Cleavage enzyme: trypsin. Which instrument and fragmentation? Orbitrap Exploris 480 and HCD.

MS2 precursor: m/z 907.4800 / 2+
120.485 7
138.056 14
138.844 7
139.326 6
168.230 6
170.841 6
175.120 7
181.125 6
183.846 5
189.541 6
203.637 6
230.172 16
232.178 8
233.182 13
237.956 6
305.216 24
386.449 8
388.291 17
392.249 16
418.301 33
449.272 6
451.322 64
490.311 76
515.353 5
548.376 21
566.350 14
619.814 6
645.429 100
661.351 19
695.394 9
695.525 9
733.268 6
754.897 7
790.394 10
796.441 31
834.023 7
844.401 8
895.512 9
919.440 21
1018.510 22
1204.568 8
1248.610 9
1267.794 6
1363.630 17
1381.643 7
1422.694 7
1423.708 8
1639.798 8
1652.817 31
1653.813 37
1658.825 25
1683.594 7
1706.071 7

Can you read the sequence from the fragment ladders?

Precursor at m/z 907.4800 and 2+, hence neutral mass 1812.945 Da.

y series, C-terminal end first, starting from the mass of water plus a proton (19.018):
y1 451.322: +432.304 = K(+304.21)
y2 566.350: +115.028 = D
y3 695.394: +129.044 = E
y4 796.441: +101.047 = T
y5 895.512: +99.071 = V
y 1422.694: +527.182 = a stretch of undetermined residues
The gap from the last y ion to the whole peptide (MH+) is 391.26, which corresponds to S with the terminal +304.21

b series from the N-terminal end, starting value H+ (1.007):
b1 392.249: +391.242 = S with the terminal +304.21
b2 449.272: +57.023 = G
b4 661.351: +212.079 = a gap that fits D + P (order open)
b5 790.394: +129.043 = E
b6 919.440: +129.046 = E
b7 1018.510: +99.070 = V
b9 1248.610: +230.100 = a gap that fits E + T, or M + V (order open)
b10 1363.630: +115.020 = D
Last b ion to whole peptide (MH+, less water): 432.31 = K(+304.21)

Partial sequence: [TMTpro]-SG[212.079 Da]EEVTEDK[TMTpro].

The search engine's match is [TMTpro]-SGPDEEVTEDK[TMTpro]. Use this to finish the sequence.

PD weighs 212.080, for the gap of 212.079.
Whole peptide: calculated 1812.924 Da, measured 1812.945.

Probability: 0.99
Interpreted peaks: 451.322 [y1] | 566.350 [y2] | 695.394 [y3] | 796.441 [y4] | 895.512 [y5] | 1422.694 [y10] | 392.249 [b1] | 449.272 [b2] | 661.351 [b4] | 790.394 [b5] | 919.440 [b6] | 1018.510 [b7] | 1248.610 [b9] | 1363.630 [b10] | 305.216 [cleaved tag] | 1423.708 [y10+i]